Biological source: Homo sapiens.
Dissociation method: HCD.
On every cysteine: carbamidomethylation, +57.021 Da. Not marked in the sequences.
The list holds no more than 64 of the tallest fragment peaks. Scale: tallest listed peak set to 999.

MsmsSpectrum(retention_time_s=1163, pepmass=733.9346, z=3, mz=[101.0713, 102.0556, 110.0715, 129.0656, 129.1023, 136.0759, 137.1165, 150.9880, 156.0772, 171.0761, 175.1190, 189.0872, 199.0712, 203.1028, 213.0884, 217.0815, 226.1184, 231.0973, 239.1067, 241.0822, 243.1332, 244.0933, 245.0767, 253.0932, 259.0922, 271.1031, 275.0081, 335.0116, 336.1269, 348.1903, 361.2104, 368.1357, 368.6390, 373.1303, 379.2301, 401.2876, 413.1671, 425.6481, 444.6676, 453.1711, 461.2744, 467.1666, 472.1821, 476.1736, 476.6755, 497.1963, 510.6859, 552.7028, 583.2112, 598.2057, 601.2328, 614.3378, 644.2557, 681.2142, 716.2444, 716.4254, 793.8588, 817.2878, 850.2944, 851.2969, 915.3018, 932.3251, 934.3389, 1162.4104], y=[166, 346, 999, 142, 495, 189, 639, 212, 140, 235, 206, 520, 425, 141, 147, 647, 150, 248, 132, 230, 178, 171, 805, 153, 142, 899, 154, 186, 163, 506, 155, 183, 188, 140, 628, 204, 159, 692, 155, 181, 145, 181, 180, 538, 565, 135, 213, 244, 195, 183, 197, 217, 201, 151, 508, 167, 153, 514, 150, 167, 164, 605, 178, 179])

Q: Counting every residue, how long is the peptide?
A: 19 residues long.

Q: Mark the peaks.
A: 110.0715 = immonium H, 271.1031 = y2, 245.0767 = internal ED, 425.6481 = b7²⁺, 217.0815 = b2, 932.3251 = y8, 476.6755 = b8²⁺ iso1, 476.1736 = b8²⁺, 189.0872 = a2, 817.2878 = y7, 716.2444 = y6, 199.0712 = b2-H2O, 102.0556 = immonium E, 231.0973 = internal TE, 510.6859 = b9-H2O²⁺, 601.2328 = y5, 583.2112 = y5-H2O, 598.2057 = b5, 368.1357 = b6²⁺, 467.1666 = b8-H2O²⁺, 472.1821 = y4, 1162.4104 = y10, 915.3018 = y8-NH3, 336.1269 = b3-H2O, 253.0932 = y2-H2O, 850.2944 = b7, 213.0884 = internal TE-H2O, 203.1028 = internal TE-CO

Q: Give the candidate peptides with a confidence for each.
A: DTHEDHDTSTEN[Deamidated]TDESNHD, probability 0.99

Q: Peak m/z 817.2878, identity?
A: m/z 817.2878 is y7: the last 7 residues (TDESNHD), charge 1+.